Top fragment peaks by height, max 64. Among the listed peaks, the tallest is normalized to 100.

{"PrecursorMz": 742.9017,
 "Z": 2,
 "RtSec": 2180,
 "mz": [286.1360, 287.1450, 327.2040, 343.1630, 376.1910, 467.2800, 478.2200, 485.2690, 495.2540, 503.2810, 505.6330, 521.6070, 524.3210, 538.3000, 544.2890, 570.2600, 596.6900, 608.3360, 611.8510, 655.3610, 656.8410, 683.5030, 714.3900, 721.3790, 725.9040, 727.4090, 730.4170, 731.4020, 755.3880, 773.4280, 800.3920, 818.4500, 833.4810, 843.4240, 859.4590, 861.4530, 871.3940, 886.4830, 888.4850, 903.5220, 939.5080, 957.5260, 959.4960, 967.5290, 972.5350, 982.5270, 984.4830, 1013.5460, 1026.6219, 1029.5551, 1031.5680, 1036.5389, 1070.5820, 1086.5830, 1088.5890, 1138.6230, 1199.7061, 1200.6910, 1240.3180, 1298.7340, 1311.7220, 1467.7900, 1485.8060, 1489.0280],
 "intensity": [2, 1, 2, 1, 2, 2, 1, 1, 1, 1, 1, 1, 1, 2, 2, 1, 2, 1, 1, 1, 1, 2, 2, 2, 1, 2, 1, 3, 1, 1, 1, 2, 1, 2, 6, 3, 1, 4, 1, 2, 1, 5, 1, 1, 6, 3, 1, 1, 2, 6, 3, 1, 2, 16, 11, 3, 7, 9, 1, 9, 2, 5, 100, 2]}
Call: GEVLGGIEQVRAEK
Match confidence: 0.99
Other candidates: none found
PTMs: none
Theoretical neutral mass: 1483.7995 Da
Mass error: -7.1 ppm
Share of listed intensity explained: 22%
Backbone bonds with an ion: 10 of 13
Neutral mass: 1483.789 Da
Residues whose order the peaks leave open: Q9-V10, A12-K14
Fragment assignments: y6+ = 730.4170 | y7+ +E = 859.4590 | y8+ +I = 972.5350 | y9+ +G = 1029.5551 | y10+ +G = 1086.5830 | y12+ +VL = 1298.7340 | y13++ +E = 714.3900 | b3+ +GEV = 286.1360 | b8+ = 755.3880 | b10+ +QV = 982.5270 | b11+ +R = 1138.6230 | b6-H2O+ = 495.2540 | b7-H2O+ = 608.3360

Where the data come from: Peptides were produced with trypsin as the protease. Source instrument: timsTOF Pro.